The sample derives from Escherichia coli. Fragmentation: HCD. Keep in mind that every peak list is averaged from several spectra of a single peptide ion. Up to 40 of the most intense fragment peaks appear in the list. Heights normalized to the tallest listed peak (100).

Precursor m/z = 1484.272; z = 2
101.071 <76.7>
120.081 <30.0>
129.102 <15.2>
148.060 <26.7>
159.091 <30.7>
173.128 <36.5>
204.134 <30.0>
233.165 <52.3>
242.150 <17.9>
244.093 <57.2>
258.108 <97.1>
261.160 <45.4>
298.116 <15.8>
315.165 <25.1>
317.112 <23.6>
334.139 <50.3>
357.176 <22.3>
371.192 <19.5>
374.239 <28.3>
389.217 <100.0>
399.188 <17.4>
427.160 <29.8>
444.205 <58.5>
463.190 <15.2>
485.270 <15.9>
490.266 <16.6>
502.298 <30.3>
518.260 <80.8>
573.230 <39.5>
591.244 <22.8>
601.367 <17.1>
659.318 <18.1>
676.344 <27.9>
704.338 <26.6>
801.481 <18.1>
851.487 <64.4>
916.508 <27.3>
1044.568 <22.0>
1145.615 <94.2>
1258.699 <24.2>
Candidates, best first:
- EM(+15.99)KVAM(+15.99)TLTGAKSISEITQDSLVQGLGK (strong)
Modified residues: oxidation on M2 and oxidation on M6 | Elemental formula: C125H219N33O45S2 | Calculated mass: 2966.5304 Da | Share of listed intensity explained: 31% | Source protein: L-lactate dehydrogenase (lldD, P33232) | Position in protein: 354-381
Marked peaks: imm(Q) 101.071; y1-H2O 129.102; y2 204.134; y4 374.239; internal-QDSL 444.205; y5-NH3 485.270; y5 502.298; y6 601.367; y8 801.481; y9 916.508; y10 1044.568; y11 1145.615; y12 1258.699